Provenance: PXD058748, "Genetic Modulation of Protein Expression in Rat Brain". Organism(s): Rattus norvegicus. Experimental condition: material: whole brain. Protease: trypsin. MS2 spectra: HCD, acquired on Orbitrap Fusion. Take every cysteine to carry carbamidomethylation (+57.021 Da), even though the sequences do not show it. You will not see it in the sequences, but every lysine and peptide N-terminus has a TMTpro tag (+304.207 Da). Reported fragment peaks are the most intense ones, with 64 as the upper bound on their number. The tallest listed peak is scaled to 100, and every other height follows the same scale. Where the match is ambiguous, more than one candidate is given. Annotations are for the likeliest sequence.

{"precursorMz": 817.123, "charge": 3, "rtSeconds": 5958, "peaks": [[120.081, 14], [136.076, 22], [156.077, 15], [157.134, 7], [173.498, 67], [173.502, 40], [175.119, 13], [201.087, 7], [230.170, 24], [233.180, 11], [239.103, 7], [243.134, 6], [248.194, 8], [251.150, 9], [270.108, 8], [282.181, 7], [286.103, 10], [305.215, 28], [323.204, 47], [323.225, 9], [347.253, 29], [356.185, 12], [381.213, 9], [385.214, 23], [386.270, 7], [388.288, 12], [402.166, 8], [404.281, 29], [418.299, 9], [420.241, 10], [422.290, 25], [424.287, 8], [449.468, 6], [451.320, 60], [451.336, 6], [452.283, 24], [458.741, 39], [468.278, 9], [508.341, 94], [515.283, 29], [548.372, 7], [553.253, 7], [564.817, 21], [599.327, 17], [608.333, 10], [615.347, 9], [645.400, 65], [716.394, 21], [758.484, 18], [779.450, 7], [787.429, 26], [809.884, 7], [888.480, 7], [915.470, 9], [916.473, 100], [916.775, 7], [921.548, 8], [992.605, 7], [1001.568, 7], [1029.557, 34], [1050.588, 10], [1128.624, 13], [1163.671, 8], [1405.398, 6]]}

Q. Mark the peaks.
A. 120.081 = imm F, 136.076 = imm Y, 201.087 = internal AE, 243.134 = internal EI, 251.150 = internal LH, 305.215 = whole tag, 323.204 = y3++, 424.287 = a1, 451.320 = y1, 452.283 = b1, 508.341 = y2, 615.347 = b2, 645.400 = y3, 716.394 = b3, 758.484 = y4, 787.429 = b4, 888.480 = a5, 916.473 = b5, 921.548 = y5, 1001.568 = a6, 1029.557 = b6, 1050.588 = y6, 1128.624 = b7, 1163.671 = y7

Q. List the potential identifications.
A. FYTAEIVSALEYLHGK (confidence 0.99)